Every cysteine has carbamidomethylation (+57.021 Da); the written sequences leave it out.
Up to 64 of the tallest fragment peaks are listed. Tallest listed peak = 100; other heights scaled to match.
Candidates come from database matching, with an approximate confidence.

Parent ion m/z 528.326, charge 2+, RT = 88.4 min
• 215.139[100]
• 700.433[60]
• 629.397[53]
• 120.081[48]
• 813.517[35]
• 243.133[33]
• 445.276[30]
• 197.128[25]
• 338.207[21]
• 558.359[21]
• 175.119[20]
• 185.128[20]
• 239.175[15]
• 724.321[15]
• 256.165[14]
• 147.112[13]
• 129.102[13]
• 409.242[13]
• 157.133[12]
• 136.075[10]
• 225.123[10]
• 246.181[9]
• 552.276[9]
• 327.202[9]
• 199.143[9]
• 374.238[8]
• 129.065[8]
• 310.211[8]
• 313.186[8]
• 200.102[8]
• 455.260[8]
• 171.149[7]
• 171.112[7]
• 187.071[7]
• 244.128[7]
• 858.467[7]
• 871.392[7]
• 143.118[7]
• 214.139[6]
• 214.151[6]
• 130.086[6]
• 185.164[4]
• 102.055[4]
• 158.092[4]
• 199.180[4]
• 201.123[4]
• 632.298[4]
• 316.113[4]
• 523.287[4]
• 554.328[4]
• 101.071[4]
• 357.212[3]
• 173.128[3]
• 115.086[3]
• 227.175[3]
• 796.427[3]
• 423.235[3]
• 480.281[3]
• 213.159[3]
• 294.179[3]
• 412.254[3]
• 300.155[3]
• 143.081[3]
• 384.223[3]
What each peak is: 147.112 [y1 +K], 246.181 [y2 +V], 374.238 [y3 +Q], 445.276 [y4 +A], 558.359 [y5 +L], 629.397 [y6 +A], 700.433 [y7 +A], 813.517 [y8 +I], 243.133 [b2 +EI], 129.102 [y1-H2O], 130.086 [y1-NH3], 357.212 [y3-NH3], 225.123 [b2-H2O], 338.207 [b3-H2O], 409.242 [b4-H2O], 480.281 [b5-H2O], 102.055 [a1], 215.139 [a2], 115.086 [int. AA-CO], 143.081 [int. AA], 157.133 [int. IA-CO], 185.128 [int. IA], 199.180 [int. II-CO], 200.102 [int. AQ], 227.175 [int. II], 256.165 [int. IAA], 313.186 [int. LAQ], 327.202 [int. AALA], 384.223 [int. ALAQ], 412.254 [int. LAQV], 101.071 [Imm-Q]
Candidates, best first:
- EIIAALAQVK	99%
Formula: C48H86N12O14
Monoisotopic mass: 1054.6386 Da
Bond coverage: 8 of 9
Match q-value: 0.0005
Residues the ladder does not order: E1-I2

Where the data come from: Proteins were cut into peptides with trypsin. Measured on Q Exactive HF.